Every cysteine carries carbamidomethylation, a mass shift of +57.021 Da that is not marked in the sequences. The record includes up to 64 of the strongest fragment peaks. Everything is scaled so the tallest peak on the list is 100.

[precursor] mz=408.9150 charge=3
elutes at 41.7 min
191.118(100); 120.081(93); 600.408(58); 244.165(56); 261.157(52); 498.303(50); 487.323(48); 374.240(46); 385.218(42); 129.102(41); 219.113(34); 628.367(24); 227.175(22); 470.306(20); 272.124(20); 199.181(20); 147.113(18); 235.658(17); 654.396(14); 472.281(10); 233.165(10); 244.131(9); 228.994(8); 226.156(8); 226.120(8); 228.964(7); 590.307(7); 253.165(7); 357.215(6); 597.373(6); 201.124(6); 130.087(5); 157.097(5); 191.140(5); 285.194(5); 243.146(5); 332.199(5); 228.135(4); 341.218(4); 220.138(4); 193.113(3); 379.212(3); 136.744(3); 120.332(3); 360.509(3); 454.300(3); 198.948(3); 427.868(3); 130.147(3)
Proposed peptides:
#1 LRDIVGVDLPK, 99%
Modifications: none
Molecular formula: C55H97N15O16
Precursor error: -0.5 ppm
Share of listed intensity explained: 35%
Stretches of unproven order: L1-D3, D8-L9
Annotated peaks: y2 (244.17), b4 (498.30), b3 (385.22), y1-18 (129.10), y6 (628.37), a4 (470.31), internal GVD (272.12), y1 (147.11), b6 (654.40), y4 (472.28), y2-18 (226.16), b2-17 (253.17), b5 (597.37), y1-17 (130.09), b3(2+) (193.11)
Probably co-isolated: AFILGAVK, 2+, precursor 409.76. Ions: b2 (219.11), b3 (332.20), y4 (374.24), y5 (487.32), y6 (600.41)

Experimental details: Sample details: organism: Metallosphaera javensis; material: whole cells; treatment: none (host monoculture). Proteins were cut into peptides with trypsin. Acquisition details: instrument Orbitrap Exploris 480, fragmentation HCD.